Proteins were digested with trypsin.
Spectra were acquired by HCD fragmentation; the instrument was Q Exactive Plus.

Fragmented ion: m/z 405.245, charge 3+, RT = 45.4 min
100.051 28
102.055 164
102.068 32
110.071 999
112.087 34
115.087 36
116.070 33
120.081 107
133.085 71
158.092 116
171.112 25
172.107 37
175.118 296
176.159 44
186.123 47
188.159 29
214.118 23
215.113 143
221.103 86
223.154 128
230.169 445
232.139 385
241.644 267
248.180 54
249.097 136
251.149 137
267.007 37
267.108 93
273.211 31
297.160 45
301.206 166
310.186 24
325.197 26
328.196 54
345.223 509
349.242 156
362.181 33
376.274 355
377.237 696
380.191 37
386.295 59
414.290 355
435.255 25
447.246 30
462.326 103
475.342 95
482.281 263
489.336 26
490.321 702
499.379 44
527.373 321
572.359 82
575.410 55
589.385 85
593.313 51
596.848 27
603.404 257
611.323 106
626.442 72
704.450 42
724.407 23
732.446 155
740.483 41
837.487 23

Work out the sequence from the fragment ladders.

Precursor (3+) at m/z 405.245: neutral mass 1212.713 Da.

y series, C-terminal end first, starting from the mass of water plus a proton (19.018):
y1 175.118: +156.100 = R
y2 232.139: +57.021 = G
y3 345.223: +113.084 = L/I
y4 482.281: +137.058 = H
y5 611.323: +129.042 = perhaps E
y6 724.407: +113.084 = L/I
y7 837.487: +113.080 = L/I
What remains between the final y ion and the whole peptide (MH+)? 376.23 = F with the terminal +229.16

The b series is read from the N-terminus and starts from a proton (1.007):
b1 377.237: +376.230 = F with the terminal +229.16
b2 490.321: +113.084 = L/I
b3 603.404: +113.083 = L/I
b4 732.446: +129.042 = perhaps E

Combined: (+229.16)-FLL(129.042 Da)HLGR. These steps give only the mass of each gap. Leu and Ile weigh the same, so both are written L.

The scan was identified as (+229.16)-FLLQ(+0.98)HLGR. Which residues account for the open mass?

Gap 129.042 -> Q(+0.98) (129.043)
The peptide's calculated mass is 1212.718 Da.

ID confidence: 99%
Peak assignments:
110.071: imm(H)
490.321: b2
377.237: b1
345.223: y3
230.169: tag ion
232.139: y2
175.118: y1
241.644: y4(2+)
482.281: y4
603.404: b3
349.242: a1
732.446: b4
215.113: y2-NH3
251.149: int. HL
223.154: int. HL-CO
158.092: y1-NH3
120.081: imm(F)
611.323: y5
462.326: a2
267.108: int. Q(+0.98)H
575.410: a3
328.196: y3-NH3
704.450: a4
380.191: int. LQ(+0.98)H
112.087: imm(R-NH3)
435.255: b5(2+)
171.112: int. LG
837.487: y7
724.407: y6